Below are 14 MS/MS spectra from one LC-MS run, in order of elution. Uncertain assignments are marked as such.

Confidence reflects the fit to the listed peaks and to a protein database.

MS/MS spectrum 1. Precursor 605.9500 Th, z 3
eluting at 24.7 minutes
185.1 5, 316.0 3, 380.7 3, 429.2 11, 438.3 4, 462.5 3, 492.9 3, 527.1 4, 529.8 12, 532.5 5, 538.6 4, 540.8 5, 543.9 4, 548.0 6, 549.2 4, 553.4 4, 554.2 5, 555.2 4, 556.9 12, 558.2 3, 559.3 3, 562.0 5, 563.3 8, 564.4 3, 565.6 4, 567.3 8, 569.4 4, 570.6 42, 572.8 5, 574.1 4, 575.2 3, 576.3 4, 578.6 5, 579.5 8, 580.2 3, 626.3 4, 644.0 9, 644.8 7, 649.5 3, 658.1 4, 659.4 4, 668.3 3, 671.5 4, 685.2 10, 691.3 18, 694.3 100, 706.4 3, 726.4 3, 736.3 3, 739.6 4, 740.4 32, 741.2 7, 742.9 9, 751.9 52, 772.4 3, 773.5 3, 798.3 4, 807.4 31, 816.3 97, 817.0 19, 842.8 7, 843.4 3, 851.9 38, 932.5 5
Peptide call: IAEDPSRDGPSPTSGSS[+27.9949]K (10%); IAEDPSRDGPSPTS[+27.9949]GSSK (10%); IAEDPSRDGPSPTSGS[+27.9949]SK (10%)
Ions assigned, taking the likeliest candidate: 185.1 (b2), 429.2 (b4), 438.3 (y9++), 563.3 (b11++), 576.3 (y6-H2O), 685.2 (y14-H2O++), 691.3 (y7), 694.3 (y14++), 742.9 (y15-H2O++), 751.9 (y15++), 807.4 (y16-H2O++), 816.3 (y16++), 851.9 (y17++), 932.5 (y10)

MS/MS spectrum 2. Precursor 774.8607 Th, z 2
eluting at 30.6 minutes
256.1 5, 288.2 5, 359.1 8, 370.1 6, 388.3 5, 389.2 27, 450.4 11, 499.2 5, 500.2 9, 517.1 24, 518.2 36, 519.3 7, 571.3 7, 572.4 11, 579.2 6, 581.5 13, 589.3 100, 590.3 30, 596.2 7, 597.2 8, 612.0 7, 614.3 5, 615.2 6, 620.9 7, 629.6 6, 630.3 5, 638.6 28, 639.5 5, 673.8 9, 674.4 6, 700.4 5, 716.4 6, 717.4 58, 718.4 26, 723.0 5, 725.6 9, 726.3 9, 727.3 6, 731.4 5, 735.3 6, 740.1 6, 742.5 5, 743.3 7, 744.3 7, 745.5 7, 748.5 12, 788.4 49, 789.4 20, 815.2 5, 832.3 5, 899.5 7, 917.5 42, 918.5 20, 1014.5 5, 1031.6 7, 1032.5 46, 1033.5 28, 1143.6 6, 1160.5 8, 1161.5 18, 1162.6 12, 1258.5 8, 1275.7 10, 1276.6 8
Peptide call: [+27.9949]-SSANEDEAKAETIR (50%); SS[+27.9949]ANEDEAKAETIR (35%); S[+27.9949]SANEDEAKAETIR (5%)
Ions assigned, taking the likeliest candidate: 256.1 (b3-H2O), 288.2 (y2), 370.1 (b4-H2O), 389.2 (y3), 450.4 (y8-H2O++), 499.2 (b5-H2O), 500.2 (b5-NH3), 517.1 (b5), 518.2 (y4), 519.3 (y4 13C), 571.3 (y5-H2O), 581.5 (y10++), 589.3 (y5), 590.3 (y5 13C), 614.3 (b6-H2O), 615.2 (b6-NH3), 638.6 (y11++), 673.8 (y12++), 700.4 (y6-NH3), 717.4 (y6), 718.4 (y6 13C), 743.3 (b7-H2O), 744.3 (b7-NH3), 788.4 (y7), 789.4 (y7 13C), 815.2 (b8-NH3), 832.3 (b8), 899.5 (y8-H2O), 917.5 (y8), 918.5 (y8 13C), 1032.5 (y9), 1033.5 (y9 13C), 1160.5 (b11), 1161.5 (y10), 1162.6 (y10 13C), 1258.5 (y11-NH3), 1275.7 (y11), 1276.6 (y11 13C)

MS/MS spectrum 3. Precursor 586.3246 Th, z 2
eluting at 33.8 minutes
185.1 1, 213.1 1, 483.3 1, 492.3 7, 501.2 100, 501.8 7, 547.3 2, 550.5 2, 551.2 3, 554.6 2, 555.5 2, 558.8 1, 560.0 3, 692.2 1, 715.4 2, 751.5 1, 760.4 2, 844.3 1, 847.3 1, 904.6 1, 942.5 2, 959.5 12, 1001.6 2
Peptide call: GLPGS[+27.9949]GKSTLAR (20%); GLPGSGK[+27.9949]STLAR (10%); GLPGSGKS[+27.9949]TLAR (5%)
Ions assigned, taking the likeliest candidate: 492.3 (y10-H2O++), 501.2 (y10++), 547.3 (y5)

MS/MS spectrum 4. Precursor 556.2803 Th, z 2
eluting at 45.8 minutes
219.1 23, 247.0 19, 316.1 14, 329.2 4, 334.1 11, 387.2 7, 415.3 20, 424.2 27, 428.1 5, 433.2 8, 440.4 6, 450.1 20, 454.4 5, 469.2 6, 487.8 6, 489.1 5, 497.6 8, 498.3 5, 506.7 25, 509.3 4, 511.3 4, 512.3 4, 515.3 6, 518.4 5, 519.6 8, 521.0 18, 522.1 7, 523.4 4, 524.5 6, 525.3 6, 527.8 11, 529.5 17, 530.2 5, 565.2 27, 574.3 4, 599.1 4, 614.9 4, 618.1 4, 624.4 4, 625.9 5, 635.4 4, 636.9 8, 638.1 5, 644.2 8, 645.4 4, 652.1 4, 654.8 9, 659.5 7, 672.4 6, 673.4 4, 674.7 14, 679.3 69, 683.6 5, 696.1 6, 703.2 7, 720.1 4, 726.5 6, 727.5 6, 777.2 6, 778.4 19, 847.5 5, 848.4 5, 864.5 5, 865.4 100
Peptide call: VFSVNN[+0.9840]FQR (95%)
Molecular formula: C50H74N14O15
Share of listed intensity explained: 54%
Ions assigned: 219.1 (a2), 247.0 (b2), 316.1 (b3-H2O), 334.1 (b3), 415.3 (b4-H2O), 424.2 (y7-H2O++), 450.1 (y3), 506.7 (y8++), 565.2 (y4), 644.2 (b6-H2O), 679.3 (y5), 778.4 (y6), 865.4 (y7)

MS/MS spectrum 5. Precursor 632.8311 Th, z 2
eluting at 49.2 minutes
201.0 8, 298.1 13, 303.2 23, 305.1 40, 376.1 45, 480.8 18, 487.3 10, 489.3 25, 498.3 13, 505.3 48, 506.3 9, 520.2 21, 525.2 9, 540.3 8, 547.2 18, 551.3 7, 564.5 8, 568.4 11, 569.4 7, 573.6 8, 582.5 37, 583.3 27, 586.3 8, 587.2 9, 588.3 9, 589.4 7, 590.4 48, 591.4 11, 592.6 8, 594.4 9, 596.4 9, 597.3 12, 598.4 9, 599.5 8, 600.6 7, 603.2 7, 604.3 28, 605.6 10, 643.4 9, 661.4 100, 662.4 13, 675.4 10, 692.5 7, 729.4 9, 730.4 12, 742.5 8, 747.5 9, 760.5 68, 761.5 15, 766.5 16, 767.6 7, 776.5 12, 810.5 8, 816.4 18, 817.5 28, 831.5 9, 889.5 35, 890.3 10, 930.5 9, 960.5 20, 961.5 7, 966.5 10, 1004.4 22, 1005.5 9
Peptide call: [+27.9949]-YLAEVATGEKR (75%)
Ions assigned: 303.2 (y2), 305.1 (b2), 376.1 (b3), 480.8 (y9++), 487.3 (b4-H2O), 489.3 (y4), 505.3 (b4), 506.3 (b4 13C), 586.3 (b5-H2O), 590.4 (y5), 591.4 (y5 13C), 604.3 (b5), 643.4 (y6-H2O), 661.4 (y6), 662.4 (y6 13C), 675.4 (b6), 760.5 (y7), 761.5 (y7 13C), 776.5 (b7), 889.5 (y8), 890.3 (y8 13C), 960.5 (y9), 961.5 (y9 13C)

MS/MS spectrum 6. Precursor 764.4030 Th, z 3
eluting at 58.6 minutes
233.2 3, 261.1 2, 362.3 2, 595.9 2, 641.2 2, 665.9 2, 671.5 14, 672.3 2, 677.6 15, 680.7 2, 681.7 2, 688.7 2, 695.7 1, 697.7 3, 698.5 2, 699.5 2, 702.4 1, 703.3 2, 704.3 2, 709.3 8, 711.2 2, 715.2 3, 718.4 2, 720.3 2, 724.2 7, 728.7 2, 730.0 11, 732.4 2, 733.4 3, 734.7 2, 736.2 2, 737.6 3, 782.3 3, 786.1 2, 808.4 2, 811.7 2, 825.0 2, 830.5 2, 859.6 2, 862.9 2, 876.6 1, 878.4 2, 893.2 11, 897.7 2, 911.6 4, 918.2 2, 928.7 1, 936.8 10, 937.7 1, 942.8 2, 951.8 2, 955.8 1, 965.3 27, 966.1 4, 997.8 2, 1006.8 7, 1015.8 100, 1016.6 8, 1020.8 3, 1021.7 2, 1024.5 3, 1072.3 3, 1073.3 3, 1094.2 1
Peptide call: FLTGSYQVLEKIESEQYKK picked at isotope +1 (98%)
Molecular formula: C105H164N24O33
Share of listed intensity explained: 57%
From protein: Arf-GAP with GTPase, ANK repeat and PH domain-containing protein 2 (Agap2, Q3UHD9)
Ions assigned: 233.2 (a2), 671.5 (y17-H2O+++), 677.6 (y17+++), 782.3 (y6), 811.7 (y13++), 893.2 (y14++), 936.8 (y15++), 965.3 (y16++), 1015.8 (y17++), 1024.5 (y8)

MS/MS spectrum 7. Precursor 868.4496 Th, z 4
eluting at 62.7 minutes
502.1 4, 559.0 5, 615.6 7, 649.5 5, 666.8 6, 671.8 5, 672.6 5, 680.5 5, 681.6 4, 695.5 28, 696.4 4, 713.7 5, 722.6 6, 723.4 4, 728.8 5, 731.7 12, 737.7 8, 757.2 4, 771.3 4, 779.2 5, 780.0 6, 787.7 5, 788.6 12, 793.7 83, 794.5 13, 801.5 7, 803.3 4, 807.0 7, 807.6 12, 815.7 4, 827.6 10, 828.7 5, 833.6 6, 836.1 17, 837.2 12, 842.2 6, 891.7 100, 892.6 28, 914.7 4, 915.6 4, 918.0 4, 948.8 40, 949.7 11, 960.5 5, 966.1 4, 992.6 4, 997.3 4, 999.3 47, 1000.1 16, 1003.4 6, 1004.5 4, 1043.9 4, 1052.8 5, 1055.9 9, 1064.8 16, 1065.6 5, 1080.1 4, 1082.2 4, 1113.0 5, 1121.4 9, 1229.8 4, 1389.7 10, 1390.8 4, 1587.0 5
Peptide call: LIPHNPNAGLSDLMTNPVPVPEVQEKFQEQK picked at isotope +1 (45%); LIPHNPNAGLSDLMTNPVPVPEVQEKFQEQ[+0.9840]K (15%); LIPHNPNAGLSDLMTNPVPVPEVQEKFQ[+0.9840]EQK (15%); LIPHNPNAGLSDLMTNPVPVPEVQ[+0.9840]EKFQEQK (15%)
From protein: Ryanodine receptor 2 (Ryr2, E9Q401)
Ions assigned, taking the likeliest candidate: 672.6 (b6), 695.5 (y11++), 737.7 (b14++), 793.7 (y13++), 807.6 (y6), 836.1 (b16-H2O++), 891.7 (y15++), 914.7 (b9), 948.8 (y16++), 999.3 (y17++), 1055.9 (y18-H2O++), 1064.8 (y18++ or y8), 1121.4 (y19++), 1229.8 (b12), 1389.7 (y11), 1390.8 (y11 13C)

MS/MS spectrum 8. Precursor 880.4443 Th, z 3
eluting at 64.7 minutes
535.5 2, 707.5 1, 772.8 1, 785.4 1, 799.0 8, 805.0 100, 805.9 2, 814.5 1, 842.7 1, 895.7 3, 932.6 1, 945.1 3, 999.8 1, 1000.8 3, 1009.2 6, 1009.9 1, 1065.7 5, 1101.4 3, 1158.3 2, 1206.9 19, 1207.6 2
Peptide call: LIPNAIQVC[+57.0215]TDSEKHFFTSFGAR picked at isotope +1 (98%)
Molecular formula: C118H180N32O35S
Share of listed intensity explained: 85%
Ions assigned: 805.0 (y21+++), 895.7 (y15++), 945.1 (y16++), 1009.2 (y17++), 1065.7 (y18++), 1101.4 (y19++), 1158.3 (y20++), 1206.9 (y21++), 1207.6 (b11-H2O)

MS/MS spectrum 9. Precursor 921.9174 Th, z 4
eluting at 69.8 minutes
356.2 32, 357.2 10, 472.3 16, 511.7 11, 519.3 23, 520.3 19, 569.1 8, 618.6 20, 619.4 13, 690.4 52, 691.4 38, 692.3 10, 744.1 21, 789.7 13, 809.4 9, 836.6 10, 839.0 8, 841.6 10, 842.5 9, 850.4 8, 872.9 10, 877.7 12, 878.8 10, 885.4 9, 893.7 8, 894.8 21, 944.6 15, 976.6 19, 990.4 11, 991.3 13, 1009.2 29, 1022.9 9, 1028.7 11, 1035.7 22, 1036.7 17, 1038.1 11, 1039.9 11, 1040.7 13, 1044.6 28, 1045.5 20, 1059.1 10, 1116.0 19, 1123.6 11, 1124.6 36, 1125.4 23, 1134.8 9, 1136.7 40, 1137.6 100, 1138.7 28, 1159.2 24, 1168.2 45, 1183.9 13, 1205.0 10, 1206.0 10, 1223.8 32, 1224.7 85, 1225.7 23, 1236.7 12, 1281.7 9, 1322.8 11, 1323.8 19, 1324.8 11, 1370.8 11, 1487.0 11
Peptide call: HYTQSETEFLLSC[+57.0215]AETDENETLDYEEFVKR picked at isotope +1 (90%)
Molecular formula: C159H235N39O60S
Share of listed intensity explained: 23%
Ions assigned: 836.6 (y13++), 944.6 (y15++), 976.6 (b8), 1009.2 (y16++), 1044.6 (y17++), 1123.6 (b9), 1124.6 (y18++), 1168.2 (y19++), 1224.7 (y20++), 1236.7 (b10)

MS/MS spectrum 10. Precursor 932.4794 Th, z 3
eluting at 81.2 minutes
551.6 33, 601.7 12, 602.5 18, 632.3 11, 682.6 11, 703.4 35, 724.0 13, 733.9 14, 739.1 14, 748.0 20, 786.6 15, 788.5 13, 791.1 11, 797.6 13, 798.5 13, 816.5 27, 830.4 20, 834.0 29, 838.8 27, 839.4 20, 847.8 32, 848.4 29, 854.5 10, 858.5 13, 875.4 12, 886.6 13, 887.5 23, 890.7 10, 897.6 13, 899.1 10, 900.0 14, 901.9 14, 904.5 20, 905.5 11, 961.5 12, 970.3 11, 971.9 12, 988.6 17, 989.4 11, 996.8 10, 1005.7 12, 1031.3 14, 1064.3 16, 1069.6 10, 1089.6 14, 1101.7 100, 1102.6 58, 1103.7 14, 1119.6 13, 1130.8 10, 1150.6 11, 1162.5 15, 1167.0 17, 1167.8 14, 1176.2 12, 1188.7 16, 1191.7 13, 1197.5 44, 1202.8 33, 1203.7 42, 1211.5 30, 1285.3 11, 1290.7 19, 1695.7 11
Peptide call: NSSLPSEQ[+0.9840]HGDDLIVTPFAQVLASLR (35%); N[+0.9840]SSLPSEQHGDDLIVTPFAQVLASLR (30%)
Ions assigned, taking the likeliest candidate: 551.6 (y10++), 739.1 (b14-H2O++), 748.0 (b14++), 786.6 (y7), 788.5 (b15-H2O++), 797.6 (b15++), 847.8 (b16++), 970.3 (b18++), 996.8 (b19-H2O++), 1005.7 (b19++), 1069.6 (b20++), 1101.7 (y10), 1102.6 (y10 13C), 1197.5 (y22++), 1202.8 (y11), 1211.5 (b23++)

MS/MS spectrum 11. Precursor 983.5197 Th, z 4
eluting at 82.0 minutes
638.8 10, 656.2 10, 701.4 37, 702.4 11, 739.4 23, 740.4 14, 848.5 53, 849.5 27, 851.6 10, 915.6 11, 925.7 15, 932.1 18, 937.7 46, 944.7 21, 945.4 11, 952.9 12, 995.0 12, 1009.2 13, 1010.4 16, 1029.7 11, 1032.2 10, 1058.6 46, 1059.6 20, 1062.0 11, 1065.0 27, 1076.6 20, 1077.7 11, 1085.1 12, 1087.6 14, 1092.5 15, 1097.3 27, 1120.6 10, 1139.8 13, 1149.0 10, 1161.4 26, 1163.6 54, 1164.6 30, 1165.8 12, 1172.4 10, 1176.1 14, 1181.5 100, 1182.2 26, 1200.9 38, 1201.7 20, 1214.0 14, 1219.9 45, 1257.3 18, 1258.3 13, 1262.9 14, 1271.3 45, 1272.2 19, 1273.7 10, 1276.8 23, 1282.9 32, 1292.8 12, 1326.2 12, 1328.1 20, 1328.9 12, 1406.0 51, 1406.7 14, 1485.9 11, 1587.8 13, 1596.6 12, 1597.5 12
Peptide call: KPLESALPSEDLTDLKELTEESDLLSDIFGLDLKR picked at isotope +1 (90%)
Molecular formula: C173H285N41O62
Share of listed intensity explained: 32%
Ions assigned: 701.4 (y6), 702.4 (y6 13C), 739.4 (b7), 740.4 (b7 13C), 848.5 (y7), 849.5 (y7 13C), 1058.6 (y9-H2O or y28-H2O+++), 1076.6 (y9), 1077.7 (y9 13C), 1161.4 (y20++ or b21-H2O++), 1163.6 (y10), 1164.6 (y10 13C), 1271.3 (b23++), 1276.8 (y11), 1596.6 (y28++)

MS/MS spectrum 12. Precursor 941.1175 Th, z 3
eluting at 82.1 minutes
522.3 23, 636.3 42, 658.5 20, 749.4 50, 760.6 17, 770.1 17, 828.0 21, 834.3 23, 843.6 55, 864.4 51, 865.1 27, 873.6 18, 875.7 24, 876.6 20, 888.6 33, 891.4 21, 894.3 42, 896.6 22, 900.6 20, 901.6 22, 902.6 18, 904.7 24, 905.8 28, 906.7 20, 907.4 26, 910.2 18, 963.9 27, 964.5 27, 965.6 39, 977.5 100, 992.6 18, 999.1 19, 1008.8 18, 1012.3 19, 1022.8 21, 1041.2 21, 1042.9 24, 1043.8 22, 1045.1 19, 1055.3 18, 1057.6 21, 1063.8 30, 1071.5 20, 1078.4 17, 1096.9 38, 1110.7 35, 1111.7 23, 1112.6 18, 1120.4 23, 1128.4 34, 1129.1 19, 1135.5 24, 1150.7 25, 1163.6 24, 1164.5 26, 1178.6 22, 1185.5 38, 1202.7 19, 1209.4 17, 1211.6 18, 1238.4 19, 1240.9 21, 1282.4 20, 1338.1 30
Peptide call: DVGFFQSLAGLM[+15.9949]QSC[+57.0215]SVLDLNAFER picked at isotope +1 (99%)
Molecular formula: C123H190N32O40S2
Share of listed intensity explained: 32%
Ions assigned: 522.3 (y4), 636.3 (y5), 749.4 (y6), 770.1 (y13++), 843.6 (y14++), 864.4 (y7), 894.3 (b8), 965.6 (b9), 977.5 (y8), 1128.4 (y20++), 1135.5 (b11), 1163.6 (y10), 1185.5 (b22++)

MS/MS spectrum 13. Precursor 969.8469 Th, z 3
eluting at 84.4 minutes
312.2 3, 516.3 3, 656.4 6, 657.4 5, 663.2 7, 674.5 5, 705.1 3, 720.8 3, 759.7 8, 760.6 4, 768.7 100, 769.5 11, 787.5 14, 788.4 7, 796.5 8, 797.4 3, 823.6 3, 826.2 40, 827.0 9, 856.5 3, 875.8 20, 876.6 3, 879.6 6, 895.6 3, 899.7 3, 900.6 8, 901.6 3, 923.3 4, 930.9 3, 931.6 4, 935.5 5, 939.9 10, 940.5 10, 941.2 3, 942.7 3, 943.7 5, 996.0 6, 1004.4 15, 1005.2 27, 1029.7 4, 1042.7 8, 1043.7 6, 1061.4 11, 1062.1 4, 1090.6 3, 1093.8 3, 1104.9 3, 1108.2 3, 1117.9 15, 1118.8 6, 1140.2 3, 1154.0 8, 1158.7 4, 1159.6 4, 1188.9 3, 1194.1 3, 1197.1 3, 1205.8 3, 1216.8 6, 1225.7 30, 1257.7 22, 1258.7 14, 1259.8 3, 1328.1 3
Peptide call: [+27.9949]-IIGFGSALLEEVDPNPANFVGAGIIHTK (40%)
Ions assigned: 312.2 (b3), 516.3 (b5), 656.4 (b7-H2O), 674.5 (b7), 768.7 (y15++), 769.5 (b8-H2O or y22+++), 787.5 (b8), 788.4 (b8 13C), 796.5 (y8), 797.4 (y8 13C), 826.2 (y16++), 875.8 (y17++), 895.6 (y9), 900.6 (b9), 901.6 (b9 13C), 939.9 (y18++), 1004.4 (y19++), 1029.7 (b10), 1042.7 (y10), 1043.7 (y10 13C), 1061.4 (y20++), 1117.9 (y21++), 1140.2 (b23-H2O++), 1158.7 (b11), 1205.8 (b24++), 1257.7 (b12), 1258.7 (b12 13C)

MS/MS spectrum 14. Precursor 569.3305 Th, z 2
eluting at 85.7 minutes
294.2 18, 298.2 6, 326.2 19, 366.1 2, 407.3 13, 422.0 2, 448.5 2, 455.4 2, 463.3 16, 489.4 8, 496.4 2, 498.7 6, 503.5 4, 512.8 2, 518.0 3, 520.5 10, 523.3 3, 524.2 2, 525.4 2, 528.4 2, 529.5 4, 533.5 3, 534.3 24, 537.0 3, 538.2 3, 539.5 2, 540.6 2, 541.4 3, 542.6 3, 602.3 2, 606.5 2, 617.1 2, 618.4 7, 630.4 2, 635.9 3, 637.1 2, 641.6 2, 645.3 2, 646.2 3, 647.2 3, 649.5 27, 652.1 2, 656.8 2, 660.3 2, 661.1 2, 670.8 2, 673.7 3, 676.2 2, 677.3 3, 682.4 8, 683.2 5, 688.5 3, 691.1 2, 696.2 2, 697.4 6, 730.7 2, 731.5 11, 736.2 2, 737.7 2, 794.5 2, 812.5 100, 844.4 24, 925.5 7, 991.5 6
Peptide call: [+27.9949]-IAIYELLFK (90%)
Molecular formula: C57H88N10O14
Share of listed intensity explained: 63%
Ions assigned: 294.2 (y2), 298.2 (a3), 326.2 (b3), 407.3 (y3), 463.3 (y7++), 489.4 (b4), 520.5 (y4), 618.4 (b5), 649.5 (y5), 731.5 (b6), 812.5 (y6), 844.4 (b7), 925.5 (y7), 991.5 (b8)

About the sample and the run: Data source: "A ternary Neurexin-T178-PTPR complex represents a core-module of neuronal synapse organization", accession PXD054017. The study's record names Mus musculus and Rattus norvegicus. Recorded for this sample: material: brain membrane fraction; treatment: affinity purification with anti-GBRG2; method: Orbitrap Elite, CID top10. Protein digestion was performed with trypsin. The fragment scans are low resolution (about ±0.5 m/z).